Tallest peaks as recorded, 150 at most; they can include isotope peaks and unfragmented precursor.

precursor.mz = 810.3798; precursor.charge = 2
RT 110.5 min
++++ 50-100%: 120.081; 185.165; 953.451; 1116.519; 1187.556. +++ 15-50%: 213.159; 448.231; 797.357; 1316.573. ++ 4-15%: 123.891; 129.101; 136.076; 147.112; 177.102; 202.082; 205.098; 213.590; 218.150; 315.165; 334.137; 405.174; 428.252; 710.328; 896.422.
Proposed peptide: VGFEAYGVSFDWSR
Conf.: 99%
Elemental formula: C76H102N18O22; Precursor error: +2.1 ppm; Bonds covered: 8 of 13; From protein: Leucine--tRNA ligase (leuS, A0A4Y4B777); Measured neutral mass: 1618.745 Da
Annotation: y3 (448.231) | y5 (710.328) | y6 (797.357) | y7 (896.422) | y8 (953.451) | y9 (1116.519) | y10 (1187.556) | y11 (1316.573) | a2 (129.101) | internal GF-CO (177.102) | internal GF (205.098) | Imm-F (120.081) | Imm-Y (136.076)

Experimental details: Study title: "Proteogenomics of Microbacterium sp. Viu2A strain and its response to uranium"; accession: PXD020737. Species: Microbacterium sp. Conditions of this sample: strain: Viu2A. The digest was prepared with trypsin. The instrument was Q Exactive HF.